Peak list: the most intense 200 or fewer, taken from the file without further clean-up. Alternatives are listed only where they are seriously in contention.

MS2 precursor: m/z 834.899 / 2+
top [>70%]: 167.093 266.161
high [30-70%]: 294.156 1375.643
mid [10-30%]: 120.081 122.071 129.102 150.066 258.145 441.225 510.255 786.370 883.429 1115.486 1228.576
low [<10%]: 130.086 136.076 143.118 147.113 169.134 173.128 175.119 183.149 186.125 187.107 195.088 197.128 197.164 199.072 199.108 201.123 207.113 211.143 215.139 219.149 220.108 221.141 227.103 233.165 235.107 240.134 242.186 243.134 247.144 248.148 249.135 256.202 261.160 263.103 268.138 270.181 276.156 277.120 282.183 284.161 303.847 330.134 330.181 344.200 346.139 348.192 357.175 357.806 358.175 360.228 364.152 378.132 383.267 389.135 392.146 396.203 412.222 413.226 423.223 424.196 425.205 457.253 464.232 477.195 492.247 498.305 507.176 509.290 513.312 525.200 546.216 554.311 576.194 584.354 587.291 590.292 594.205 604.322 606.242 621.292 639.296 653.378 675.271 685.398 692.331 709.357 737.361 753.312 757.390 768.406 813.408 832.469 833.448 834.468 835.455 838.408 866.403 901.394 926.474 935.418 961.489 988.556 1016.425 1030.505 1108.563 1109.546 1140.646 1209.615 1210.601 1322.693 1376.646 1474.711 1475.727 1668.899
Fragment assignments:
  120.081 imm(F)
  129.102 y1-H2O+
  130.086 y1-NH3+
  147.113 y1+
  167.093 a1+
  195.088 b1+
  207.113 int SF-CO
  219.149 int VF-CO
  233.165 int FI-CO
  235.107 int SF
  247.144 int VF
  248.148 int VF M+1
  258.145 y2-H2O+
  261.160 int FI
  263.103 int DF
  266.161 a2+
  276.156 y2+
  277.120 int FE
  294.156 b2+
  346.139 int FES-H2O
  360.228 int VFI
  364.152 int FES
  378.132 int DDF
  392.146 int DFE
  423.223 y3+
  441.225 b3+
  477.195 int VDDF
  492.247 y4-H2O+
  507.176 int DDFE
  510.255 y4+
  554.311 b4+
  621.292 y5-H2O+
  639.296 y5+
  653.378 b5+
  768.406 b6+
  786.370 y6+
  883.429 b7+
  901.394 y7+
  1016.425 y8+
  1030.505 b8+
  1115.486 y9+
  1228.576 y10+
  1375.643 y11+
  1376.646 y11+ M+1
  1474.711 y12+
Suggested sequence: [+57.0215]-HVFIVDDFESFEK (low); else H[+57.0215]VFIVDDFESFEK (very low)
Positional isomers that this scan does not fully resolve.
From protein: Collagen alpha-1(XII) chain (Col12a1, Q60847); Position in protein: 2481-2493

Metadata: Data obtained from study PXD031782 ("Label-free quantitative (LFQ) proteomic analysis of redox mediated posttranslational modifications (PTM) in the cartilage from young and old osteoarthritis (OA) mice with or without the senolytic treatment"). This sample is of Mus musculus origin. The protein sample was treated with trypsin for digestion. Acquired on Q Exactive HF.